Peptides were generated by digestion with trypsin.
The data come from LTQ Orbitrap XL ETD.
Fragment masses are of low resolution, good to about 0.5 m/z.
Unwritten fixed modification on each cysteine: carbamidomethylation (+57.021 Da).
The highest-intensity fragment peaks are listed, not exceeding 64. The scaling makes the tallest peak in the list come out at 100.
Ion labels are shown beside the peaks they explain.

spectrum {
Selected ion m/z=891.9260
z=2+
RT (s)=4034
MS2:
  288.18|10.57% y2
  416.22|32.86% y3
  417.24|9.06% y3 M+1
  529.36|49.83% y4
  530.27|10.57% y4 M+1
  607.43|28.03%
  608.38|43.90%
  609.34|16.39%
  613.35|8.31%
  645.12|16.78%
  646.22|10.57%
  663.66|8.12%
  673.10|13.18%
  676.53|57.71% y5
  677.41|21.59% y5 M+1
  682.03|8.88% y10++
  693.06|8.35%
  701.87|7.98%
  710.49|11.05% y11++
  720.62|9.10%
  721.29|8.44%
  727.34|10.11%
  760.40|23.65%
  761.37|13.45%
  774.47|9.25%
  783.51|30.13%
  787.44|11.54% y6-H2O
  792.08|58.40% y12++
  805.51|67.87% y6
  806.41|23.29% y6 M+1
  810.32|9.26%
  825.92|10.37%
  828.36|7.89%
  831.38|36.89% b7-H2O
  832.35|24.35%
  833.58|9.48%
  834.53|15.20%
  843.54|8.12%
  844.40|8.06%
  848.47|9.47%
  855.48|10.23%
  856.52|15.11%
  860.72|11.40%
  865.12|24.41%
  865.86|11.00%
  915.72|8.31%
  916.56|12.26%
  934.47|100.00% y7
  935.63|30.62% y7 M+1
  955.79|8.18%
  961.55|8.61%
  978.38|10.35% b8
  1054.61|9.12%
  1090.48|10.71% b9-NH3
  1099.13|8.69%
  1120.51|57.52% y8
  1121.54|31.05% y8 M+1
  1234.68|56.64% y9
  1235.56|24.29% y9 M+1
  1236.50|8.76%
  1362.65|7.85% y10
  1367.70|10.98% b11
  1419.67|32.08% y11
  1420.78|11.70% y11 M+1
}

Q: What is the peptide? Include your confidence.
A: EAYGQNWEEFLQLR
Assignment confidence: firm, 99%

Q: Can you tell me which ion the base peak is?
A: m/z 934.47 is y7: the last 7 residues (EEFLQLR), charge 1+.

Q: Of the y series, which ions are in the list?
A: y2, y3, y4, y5, y6, y7, y8, y9, y10, y11 and y12.